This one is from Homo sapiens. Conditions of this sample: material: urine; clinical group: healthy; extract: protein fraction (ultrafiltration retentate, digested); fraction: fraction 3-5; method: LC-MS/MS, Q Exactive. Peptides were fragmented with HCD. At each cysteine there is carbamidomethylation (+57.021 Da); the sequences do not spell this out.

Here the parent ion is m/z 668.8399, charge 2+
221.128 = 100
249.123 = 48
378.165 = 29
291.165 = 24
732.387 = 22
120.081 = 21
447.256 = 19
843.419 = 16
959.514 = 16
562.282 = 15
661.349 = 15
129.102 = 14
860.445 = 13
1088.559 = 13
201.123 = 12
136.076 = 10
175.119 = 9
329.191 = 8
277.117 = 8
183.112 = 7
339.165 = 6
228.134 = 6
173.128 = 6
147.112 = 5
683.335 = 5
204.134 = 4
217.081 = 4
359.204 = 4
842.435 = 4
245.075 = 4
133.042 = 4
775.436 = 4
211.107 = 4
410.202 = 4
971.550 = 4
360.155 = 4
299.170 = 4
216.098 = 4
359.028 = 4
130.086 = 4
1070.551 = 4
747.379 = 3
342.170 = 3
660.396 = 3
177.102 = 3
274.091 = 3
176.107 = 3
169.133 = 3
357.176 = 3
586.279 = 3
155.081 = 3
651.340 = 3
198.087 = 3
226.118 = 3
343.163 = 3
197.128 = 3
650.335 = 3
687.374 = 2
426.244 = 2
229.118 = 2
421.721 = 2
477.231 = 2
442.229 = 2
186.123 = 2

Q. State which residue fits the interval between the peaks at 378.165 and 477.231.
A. The two peaks differ by 99.066; this matches valine (V), residue mass 99.068.

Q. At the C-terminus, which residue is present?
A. Residue: lysine (K).

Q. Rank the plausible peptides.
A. TFEVQAVN[Deamidated]GVSGK [high]

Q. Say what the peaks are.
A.
* 221.128 = a2
* 249.123 = b2
* 378.165 = b3
* 291.165 = y3
* 732.387 = y8
* 120.081 = Imm-F
* 447.256 = y5
* 843.419 = y9-NH3
* 959.514 = y10
* 562.282 = y6
* 661.349 = y7
* 129.102 = y1-H2O
* 860.445 = y9
* 1088.559 = y11
* 201.123 = internal EV-CO
* 277.117 = internal FE
* 339.165 = internal EVQ-H2O
* 228.134 = internal VQ
* 147.112 = y1
* 204.134 = y2
* 842.435 = y9-H2O
* 211.107 = internal EV-H2O
* 360.155 = b3-H2O
* 299.170 = internal VQA
* 130.086 = y1-NH3
* 1070.551 = y11-H2O
* 357.176 = internal EVQ
* 343.163 = internal AVN[Deamidated]G
* 229.118 = internal EV
* 421.721 = y9-H2O++
* 477.231 = b4
* 186.123 = y2-H2O

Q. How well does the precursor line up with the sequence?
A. Referenced to the computed m/z of 668.8408, the error is -1.3 ppm.

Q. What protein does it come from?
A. Ephrin type-B receptor 3 (EPHB3, P54753), residues 422 to 434.

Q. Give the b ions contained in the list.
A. b2, b3 and b4.

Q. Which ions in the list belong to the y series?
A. y1, y2, y3, y5, y6, y7, y8, y9, y10 and y11.